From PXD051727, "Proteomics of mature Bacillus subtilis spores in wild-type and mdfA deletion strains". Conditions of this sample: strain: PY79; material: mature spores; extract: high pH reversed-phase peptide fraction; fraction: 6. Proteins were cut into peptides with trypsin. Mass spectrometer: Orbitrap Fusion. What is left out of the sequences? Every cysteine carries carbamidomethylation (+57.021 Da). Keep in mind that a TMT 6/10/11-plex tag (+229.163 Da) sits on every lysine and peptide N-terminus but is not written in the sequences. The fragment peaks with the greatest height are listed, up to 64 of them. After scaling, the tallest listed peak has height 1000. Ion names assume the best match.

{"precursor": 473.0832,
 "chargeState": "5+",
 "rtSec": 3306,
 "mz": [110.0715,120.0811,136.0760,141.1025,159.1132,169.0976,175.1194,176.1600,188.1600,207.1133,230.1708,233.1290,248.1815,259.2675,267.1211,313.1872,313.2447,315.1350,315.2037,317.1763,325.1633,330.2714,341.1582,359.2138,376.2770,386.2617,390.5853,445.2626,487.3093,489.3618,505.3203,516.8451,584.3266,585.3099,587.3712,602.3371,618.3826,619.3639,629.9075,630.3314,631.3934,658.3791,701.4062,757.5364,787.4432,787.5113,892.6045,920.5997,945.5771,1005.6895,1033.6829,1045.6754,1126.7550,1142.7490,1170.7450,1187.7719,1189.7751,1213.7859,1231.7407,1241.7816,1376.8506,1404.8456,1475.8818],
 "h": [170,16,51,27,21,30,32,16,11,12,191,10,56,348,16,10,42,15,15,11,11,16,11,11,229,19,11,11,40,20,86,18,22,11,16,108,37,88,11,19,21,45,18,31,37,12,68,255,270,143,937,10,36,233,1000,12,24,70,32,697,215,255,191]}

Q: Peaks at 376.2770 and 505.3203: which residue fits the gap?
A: Peak-to-peak difference 129.0433; matches glutamate (E), residue mass 129.0426.

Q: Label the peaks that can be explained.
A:
376.28 y1 +K
505.32 y2 +E
619.36 y3 +N
757.54 b3 +KIG
920.60 b4 +Y
1033.68 b5 +L
1170.75 b6 +H
1241.78 b7 +A
1404.85 b8 +Y
1475.88 b9 +A
487.31 y2-H2O
602.34 y3-NH3
701.41 y4-NH3
892.60 a4
1005.69 a5
1142.75 a6
1213.79 a7
1376.85 a8
141.10 int. AP-CO
169.10 int. AP
110.07 immonium H
136.08 immonium Y
230.17 cleaved tag

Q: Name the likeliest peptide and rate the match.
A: KIGYLHAYAPAVNEK, secure